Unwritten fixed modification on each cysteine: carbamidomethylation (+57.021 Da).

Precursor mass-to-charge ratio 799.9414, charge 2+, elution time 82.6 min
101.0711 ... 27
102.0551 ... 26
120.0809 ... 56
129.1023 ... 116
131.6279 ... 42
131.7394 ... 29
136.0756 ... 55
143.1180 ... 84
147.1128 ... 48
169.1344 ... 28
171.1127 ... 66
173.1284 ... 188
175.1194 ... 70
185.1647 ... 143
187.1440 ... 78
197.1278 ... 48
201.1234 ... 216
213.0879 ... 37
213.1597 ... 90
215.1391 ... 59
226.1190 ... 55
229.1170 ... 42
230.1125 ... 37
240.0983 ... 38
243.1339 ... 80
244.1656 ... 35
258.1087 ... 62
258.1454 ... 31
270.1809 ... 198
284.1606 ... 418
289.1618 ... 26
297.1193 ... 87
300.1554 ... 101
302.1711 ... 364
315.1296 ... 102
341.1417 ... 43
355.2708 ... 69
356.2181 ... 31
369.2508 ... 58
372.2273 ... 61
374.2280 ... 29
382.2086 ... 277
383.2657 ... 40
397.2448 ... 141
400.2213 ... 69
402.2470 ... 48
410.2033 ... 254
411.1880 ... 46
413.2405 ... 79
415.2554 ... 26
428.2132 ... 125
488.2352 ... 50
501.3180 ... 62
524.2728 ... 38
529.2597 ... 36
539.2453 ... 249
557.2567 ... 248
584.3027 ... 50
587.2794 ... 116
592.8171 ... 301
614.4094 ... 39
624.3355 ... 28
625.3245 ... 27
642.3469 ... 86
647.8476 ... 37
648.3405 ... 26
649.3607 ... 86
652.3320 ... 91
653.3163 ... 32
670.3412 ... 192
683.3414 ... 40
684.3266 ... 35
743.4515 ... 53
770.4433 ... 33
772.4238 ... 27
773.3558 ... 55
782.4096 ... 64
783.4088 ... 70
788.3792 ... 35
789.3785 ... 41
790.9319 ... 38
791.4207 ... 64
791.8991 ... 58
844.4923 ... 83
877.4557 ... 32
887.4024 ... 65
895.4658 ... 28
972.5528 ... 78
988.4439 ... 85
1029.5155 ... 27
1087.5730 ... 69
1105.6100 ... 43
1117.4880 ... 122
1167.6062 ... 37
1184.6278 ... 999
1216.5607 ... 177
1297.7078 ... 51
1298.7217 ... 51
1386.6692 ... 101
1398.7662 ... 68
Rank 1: TVTLPDQTEIVLNR (confidence 90%)
Modified residues: none
Calculated mass: 1597.8675 Da
Mass error: +0.4 ppm
Share of listed intensity explained: 41%
Bond coverage: 12 of 13
Neutral mass: 1597.868 Da
Annotated peaks:
101.0711	imm Q
102.0551	imm E
173.1284	a2
175.1194	y1
201.1234	b2
284.1606	b3-H2O
289.1618	y2
302.1711	b3
397.2448	b4-H2O
402.2470	y3
415.2554	b4
501.3180	y4
584.3027	y10-NH3^2
592.8171	y10^2
614.4094	y5
649.3607	y11^2
684.3266	int. PDQTEI
743.4515	y6
790.9319	p-H2O^2
791.4207	p-NH3^2
844.4923	y7
972.5528	y8
1087.5730	y9
1167.6062	y10-NH3
1184.6278	y10
1297.7078	y11
1298.7217	y11 isotope
1398.7662	y12

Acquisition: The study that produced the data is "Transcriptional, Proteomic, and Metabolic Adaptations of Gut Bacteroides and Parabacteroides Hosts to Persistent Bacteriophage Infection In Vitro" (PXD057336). The protease here was trypsin. These are HCD spectra acquired on Orbitrap Exploris 480.